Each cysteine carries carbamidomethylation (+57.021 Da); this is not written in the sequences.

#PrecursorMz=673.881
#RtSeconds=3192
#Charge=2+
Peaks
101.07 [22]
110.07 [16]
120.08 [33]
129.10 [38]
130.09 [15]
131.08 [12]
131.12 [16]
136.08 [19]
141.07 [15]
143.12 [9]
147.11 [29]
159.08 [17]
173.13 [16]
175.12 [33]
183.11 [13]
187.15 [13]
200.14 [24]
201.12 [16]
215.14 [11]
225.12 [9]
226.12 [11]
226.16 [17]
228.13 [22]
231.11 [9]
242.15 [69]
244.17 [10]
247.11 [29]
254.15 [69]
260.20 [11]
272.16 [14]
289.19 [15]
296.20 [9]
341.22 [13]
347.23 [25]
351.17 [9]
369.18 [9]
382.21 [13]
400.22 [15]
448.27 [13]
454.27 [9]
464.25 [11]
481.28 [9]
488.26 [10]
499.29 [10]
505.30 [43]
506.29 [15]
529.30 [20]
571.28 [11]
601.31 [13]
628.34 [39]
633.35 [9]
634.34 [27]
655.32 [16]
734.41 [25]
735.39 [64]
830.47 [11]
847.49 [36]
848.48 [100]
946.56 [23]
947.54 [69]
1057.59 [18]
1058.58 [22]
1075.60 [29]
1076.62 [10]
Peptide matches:
1) GTIQVITQ(deam)GTSLK | high
Monoisotopic mass: 1345.7453 Da; Share of listed intensity explained: 67%; Species: Homo sapiens; Measured neutral mass: 1345.747 Da; Stretches of unproven order: G1-T2
Peak labels: 848.48 [y8] | 947.54 [y9] | 254.15 [b3-H2O] | 242.15 [IQ internal] | 735.39 [y7] | 505.30 [y5] | 129.10 [y1-H2O] | 1075.60 [y10] | 147.11 [y1] | 634.34 [y6] | 347.23 [y3] | 200.14 [QV-CO internal] | 1058.58 [y10-NH3] | 101.07 [imm. Q] | 228.13 [QV internal] | 529.30 [y10-H2O²⁺] | 1057.59 [y10-H2O] | 159.08 [b2] | 173.13 [SL-CO internal] | 201.12 [SL internal] | 130.09 [y1-NH3] | 141.07 [b2-H2O] | 400.22 [b4] | 272.16 [b3] | 183.11 [SL-H2O internal] | 448.27 [y4] | 341.22 [IQV internal] | 382.21 [b4-H2O] | 187.15 [TI-CO internal] | 131.08 [a2] | 830.47 [y8-H2O] | 260.20 [y2] | 215.14 [TI internal] | 244.17 [a3] | 499.29 [b5] | 481.28 [b5-H2O]

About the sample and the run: Sample origin: Homo sapiens. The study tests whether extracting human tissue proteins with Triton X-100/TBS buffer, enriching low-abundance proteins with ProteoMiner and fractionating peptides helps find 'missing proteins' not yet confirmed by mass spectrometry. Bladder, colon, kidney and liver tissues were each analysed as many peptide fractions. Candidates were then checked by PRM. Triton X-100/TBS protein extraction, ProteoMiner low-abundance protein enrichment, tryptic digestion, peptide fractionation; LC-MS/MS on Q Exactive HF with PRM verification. Sample conditions: material: liver tissue; method: LC-MS/MS, Q Exactive HF. The protease used was trypsin. The method of fragmentation was HCD.